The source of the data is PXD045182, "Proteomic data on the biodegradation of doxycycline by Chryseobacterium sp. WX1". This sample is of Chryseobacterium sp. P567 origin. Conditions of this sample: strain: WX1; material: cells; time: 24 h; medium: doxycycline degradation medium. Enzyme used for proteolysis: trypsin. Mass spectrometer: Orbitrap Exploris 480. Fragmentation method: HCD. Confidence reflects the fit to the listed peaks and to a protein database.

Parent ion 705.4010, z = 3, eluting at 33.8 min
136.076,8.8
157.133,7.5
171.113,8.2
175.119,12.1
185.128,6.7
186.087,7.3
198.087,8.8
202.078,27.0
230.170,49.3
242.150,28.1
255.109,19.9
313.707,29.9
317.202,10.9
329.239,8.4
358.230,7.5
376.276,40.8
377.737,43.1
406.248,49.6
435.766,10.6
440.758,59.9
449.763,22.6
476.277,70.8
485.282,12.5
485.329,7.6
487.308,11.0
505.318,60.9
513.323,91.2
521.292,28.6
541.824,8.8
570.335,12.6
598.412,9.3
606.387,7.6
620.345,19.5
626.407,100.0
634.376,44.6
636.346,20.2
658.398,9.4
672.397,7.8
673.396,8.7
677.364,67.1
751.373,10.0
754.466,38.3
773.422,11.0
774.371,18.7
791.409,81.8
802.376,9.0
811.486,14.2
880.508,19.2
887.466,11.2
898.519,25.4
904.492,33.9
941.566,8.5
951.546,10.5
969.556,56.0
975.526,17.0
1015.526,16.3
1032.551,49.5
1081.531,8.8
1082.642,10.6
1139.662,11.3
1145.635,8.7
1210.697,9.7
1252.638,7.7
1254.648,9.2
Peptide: [+229.1629]-SPVIQGSALGALNGDEK[+229.1629] 99%
Modifications: a TMT 6/10/11-plex tag on the N-terminus and a TMT 6/10/11-plex tag on K17
Explained intensity: 61%
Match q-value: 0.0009
Residues the ladder does not order: P2-V3
Peaks accounted for: 376.276 = y(1), 505.318 = y(2), 620.345 = y(3), 677.364 = y(4), 791.409 = y(5), 904.492 = y(6), 975.526 = y(7), 1032.551 = y(8), 1145.635 = y(9), 317.202 = b(1), 513.323 = b(3), 626.407 = b(4), 754.466 = b(5), 811.486 = b(6), 898.519 = b(7), 969.556 = b(8), 1082.642 = b(9), 1139.662 = b(10), 1210.697 = b(11), 487.308 = y(2)-H2O, 887.466 = y(6)-NH3, 1015.526 = y(8)-NH3, 880.508 = b(7)-H2O, 951.546 = b(8)-H2O, 485.329 = a(3), 598.412 = a(4), 941.566 = a(8), 157.133 = internal AL-CO, 171.113 = internal LG, 185.128 = internal AL, 186.087 = internal QG, 242.150 = internal IQ, 230.170 = whole tag